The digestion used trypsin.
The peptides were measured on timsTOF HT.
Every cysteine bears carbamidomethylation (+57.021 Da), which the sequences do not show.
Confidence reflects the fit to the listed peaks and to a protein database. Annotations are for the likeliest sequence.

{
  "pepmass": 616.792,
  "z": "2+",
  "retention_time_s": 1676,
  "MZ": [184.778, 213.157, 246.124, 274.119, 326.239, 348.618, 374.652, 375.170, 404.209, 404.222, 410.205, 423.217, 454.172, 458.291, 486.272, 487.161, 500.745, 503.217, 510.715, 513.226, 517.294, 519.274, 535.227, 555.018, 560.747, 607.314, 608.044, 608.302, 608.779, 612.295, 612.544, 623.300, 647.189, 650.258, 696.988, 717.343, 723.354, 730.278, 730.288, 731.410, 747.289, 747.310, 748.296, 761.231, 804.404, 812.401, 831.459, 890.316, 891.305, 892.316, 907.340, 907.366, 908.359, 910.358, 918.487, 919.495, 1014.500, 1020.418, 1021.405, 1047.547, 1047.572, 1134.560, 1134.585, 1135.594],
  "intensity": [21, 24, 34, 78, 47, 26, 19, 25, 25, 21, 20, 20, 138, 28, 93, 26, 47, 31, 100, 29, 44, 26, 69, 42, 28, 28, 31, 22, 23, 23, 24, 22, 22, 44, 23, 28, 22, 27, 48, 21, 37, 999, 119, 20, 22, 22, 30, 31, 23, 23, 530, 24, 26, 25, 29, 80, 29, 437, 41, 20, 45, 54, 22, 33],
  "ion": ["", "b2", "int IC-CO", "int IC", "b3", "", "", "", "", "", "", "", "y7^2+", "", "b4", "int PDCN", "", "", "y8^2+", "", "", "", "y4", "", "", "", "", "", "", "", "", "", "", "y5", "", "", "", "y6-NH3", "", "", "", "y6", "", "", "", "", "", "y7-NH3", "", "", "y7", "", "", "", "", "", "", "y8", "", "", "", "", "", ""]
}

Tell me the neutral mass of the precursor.
1231.569 Da, obtained as 2 × (m/z − 1.00728).

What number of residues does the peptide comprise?
Its length is 10 residues.

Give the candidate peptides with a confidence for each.
* LVICPDCNNK (confidence 0.99)

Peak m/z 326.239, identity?
At m/z 326.239 the ion is b3, which denotes the first 3 residues (LVI), charge 1+.

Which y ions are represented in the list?
y4, y5, y6, y7 and y8.

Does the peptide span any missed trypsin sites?
No, none.

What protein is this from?
CR-type domain-containing protein (NEF87_000991, A0ABY6HMQ9), residues 137 to 146.